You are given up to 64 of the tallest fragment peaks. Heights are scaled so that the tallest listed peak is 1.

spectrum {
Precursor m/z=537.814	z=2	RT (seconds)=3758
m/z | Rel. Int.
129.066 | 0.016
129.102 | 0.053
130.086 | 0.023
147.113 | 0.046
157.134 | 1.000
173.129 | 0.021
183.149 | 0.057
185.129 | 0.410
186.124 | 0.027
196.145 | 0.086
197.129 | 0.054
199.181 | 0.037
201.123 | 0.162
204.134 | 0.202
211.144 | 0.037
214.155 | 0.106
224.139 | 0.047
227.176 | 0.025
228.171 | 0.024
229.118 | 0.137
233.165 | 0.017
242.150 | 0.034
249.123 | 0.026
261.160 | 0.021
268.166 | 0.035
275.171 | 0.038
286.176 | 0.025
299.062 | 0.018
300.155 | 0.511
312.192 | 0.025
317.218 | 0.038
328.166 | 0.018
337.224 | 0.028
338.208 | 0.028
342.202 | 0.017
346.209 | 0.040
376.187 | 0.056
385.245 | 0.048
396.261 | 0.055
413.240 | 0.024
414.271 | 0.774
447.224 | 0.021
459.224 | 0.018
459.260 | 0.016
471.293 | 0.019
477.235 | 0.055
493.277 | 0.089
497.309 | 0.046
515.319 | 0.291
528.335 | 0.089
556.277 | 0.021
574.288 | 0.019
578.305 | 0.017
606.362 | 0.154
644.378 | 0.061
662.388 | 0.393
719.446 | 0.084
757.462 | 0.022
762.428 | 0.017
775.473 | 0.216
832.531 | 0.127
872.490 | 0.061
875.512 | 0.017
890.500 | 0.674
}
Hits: {"ALDLFTPIGK": "99%"}
Modifications: none | Calculated mass: 1073.6121 Da | Intensity explained: 81% | Cleavages seen: 8 of 9 | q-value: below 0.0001 | Protein match: Transcription termination factor Rho (rho, A0AA86AJW6)
Ion assignments: a2 (157.134), y4 (414.271), y8 (890.500), b3 (300.155), b2 (185.129), y6 (662.388), y5 (515.319), y7 (775.473), y2 (204.134), internal LD-CO (201.123), internal LD (229.118), y8-H2O (872.490), y6-H2O (644.378), internal PI-CO (183.149), internal DLF (376.187), y4-H2O (396.261), internal DLFT (477.235), y1-H2O (129.102), a4 (385.245), y5-H2O (497.309), y1 (147.113), y3 (317.218), internal PI (211.144), internal PIG (268.166), y2-H2O (186.124), internal FT (249.123), internal TPI (312.192), b4 (413.240), y1-NH3 (130.086), y7-H2O (757.462), internal LF (261.160), internal LF-CO (233.165), internal LDL (342.202), internal LFTP (459.260)
Probable second peptide in the scan: QILIIFAGAK/2 at m/z 537.34, with b2 (242.150), y3 (275.171), y4 (346.209), y5 (493.277), y6 (606.362), y7 (719.446), y8 (832.531)

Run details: The study's record names Sulfurospirillum multivorans and Sulfurospirillum cavolei NBRC 109482. Recorded for this sample: material: cells; extract: crude extract, short SDS gel cleanup. The protein sample was treated with trypsin for digestion. Run on Orbitrap Fusion, fragmented with HCD.